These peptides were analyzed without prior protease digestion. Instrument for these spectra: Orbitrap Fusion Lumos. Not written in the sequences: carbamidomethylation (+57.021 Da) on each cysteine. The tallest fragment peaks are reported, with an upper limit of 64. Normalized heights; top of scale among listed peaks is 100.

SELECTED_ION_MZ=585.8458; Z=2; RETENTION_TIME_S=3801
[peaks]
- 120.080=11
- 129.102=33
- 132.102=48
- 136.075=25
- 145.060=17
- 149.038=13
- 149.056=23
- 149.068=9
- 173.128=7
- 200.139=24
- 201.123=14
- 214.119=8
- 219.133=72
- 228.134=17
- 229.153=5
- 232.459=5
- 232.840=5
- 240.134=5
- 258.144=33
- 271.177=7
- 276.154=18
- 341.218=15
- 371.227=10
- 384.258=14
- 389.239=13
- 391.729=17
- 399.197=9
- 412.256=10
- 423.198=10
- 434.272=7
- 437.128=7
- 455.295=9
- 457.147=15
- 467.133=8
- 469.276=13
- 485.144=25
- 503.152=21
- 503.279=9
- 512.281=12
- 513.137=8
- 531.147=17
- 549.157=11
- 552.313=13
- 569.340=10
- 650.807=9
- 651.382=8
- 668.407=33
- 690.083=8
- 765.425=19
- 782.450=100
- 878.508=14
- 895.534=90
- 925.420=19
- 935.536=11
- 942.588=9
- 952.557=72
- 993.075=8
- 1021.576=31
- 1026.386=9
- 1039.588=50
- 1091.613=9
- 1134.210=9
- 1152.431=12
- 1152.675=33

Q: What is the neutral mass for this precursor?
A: 1169.677 Da; that is (m/z − 1.00728) times 2.

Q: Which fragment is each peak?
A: 132.102 y1, 145.060 int GS, 200.139 b2, 201.123 y2-H2O, 214.119 int NV, 219.133 y2, 228.134 int NI, 258.144 y3-H2O, 271.177 b3, 276.154 y3, 371.227 y4-H2O, 384.258 b4, 389.239 y4, 391.729 b8++, 399.197 int ANVN, 455.295 b5, 503.279 y5, 552.313 b6-NH3, 569.340 b6, 651.382 b7-NH3, 668.407 b7, 765.425 b8-NH3, 782.450 b8, 878.508 b9-NH3, 895.534 b9, 935.536 b10-NH3, 952.557 b10, 1021.576 b11-H2O, 1039.588 b11

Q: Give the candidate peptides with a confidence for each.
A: {"AKALANVNIGSL": 0.99}

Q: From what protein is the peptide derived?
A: Large ribosomal subunit protein P1 (RPLP1, P05386), residues 48 to 59.